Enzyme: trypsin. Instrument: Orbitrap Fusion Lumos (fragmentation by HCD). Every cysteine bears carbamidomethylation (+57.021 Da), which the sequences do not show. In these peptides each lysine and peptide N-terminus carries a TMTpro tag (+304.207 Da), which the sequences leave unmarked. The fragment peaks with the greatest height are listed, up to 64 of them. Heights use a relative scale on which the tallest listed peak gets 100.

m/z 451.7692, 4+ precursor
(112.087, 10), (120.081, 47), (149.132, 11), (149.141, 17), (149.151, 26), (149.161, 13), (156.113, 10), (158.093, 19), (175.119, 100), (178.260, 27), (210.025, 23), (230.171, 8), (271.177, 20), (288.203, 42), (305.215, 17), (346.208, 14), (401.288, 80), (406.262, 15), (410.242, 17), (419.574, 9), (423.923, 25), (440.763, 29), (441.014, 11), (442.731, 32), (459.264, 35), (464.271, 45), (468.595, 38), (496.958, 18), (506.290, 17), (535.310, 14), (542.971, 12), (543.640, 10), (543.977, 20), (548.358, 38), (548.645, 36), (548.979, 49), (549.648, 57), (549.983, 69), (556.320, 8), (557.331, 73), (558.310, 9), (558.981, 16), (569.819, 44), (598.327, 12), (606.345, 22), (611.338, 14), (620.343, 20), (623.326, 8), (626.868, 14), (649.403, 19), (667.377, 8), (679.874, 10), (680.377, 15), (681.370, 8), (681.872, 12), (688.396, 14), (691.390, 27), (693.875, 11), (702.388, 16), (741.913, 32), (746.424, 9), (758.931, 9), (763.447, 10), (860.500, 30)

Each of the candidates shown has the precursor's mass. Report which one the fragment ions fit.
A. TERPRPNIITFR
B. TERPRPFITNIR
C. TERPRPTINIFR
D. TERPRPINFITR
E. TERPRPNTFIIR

TERPRPNTFIIR, choice E.

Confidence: high
Fragment matches: imm R-NH3 = 112.087, imm F = 120.081, y1-NH3 = 158.093, y1 = 175.119, y2-NH3 = 271.177, y2 = 288.203, tag ion = 305.215, b3++ = 346.208, y3 = 401.288, b1 = 406.262, b8+++ = 419.574, y10+++ = 423.923, b5-NH3++ = 464.271, b9+++ = 468.595, b10+++ = 506.290, b2 = 535.310, y4 = 548.358, y9++ = 557.331, b7-NH3++ = 569.819, b8-NH3++ = 620.343, y10-NH3++ = 626.868, y5 = 649.403, y11-NH3++ = 691.390, b9-NH3++ = 693.875, b9++ = 702.388, y6-NH3 = 746.424, b10++ = 758.931, y6 = 763.447, y7 = 860.500